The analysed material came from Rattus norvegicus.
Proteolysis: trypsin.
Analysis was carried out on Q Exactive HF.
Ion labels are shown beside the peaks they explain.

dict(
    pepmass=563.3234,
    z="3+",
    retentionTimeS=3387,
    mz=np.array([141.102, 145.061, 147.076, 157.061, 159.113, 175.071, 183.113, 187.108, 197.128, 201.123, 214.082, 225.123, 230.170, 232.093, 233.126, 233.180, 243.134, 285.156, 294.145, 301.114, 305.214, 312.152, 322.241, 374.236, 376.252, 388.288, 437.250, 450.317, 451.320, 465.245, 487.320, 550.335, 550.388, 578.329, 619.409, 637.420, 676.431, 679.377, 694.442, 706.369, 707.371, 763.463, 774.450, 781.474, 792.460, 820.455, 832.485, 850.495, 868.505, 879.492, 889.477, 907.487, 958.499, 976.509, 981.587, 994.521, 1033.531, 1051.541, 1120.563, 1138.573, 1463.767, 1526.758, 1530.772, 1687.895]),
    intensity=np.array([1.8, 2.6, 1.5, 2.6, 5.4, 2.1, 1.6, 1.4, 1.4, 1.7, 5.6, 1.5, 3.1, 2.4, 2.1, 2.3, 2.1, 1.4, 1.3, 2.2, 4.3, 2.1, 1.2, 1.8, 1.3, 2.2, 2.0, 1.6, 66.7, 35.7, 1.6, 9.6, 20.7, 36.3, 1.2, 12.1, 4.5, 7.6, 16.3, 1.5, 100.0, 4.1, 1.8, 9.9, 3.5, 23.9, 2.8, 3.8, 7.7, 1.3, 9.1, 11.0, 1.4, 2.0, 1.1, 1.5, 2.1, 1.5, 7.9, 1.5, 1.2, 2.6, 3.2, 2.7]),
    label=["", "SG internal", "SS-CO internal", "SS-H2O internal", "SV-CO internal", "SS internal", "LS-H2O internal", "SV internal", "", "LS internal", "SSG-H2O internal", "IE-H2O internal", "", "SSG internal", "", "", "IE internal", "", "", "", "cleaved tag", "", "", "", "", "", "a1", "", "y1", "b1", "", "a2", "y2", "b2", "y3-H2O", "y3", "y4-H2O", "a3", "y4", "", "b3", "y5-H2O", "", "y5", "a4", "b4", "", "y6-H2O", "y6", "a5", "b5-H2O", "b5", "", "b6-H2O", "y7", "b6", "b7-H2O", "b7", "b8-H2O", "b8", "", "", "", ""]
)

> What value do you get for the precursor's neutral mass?
The calculation (m/z − 1.00728) × 3 returns 1686.948 Da.

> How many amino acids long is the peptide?
The peptide is 10 residues long.

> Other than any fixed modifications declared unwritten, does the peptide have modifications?
Modified: yes (a TMTpro tag on the N-terminus, carbamidomethylation on C1 and a TMTpro tag on K10).

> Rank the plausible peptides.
{"[TMTpro]-C[Carbamidomethyl]IELSSGSVK[TMTpro]": 0.99}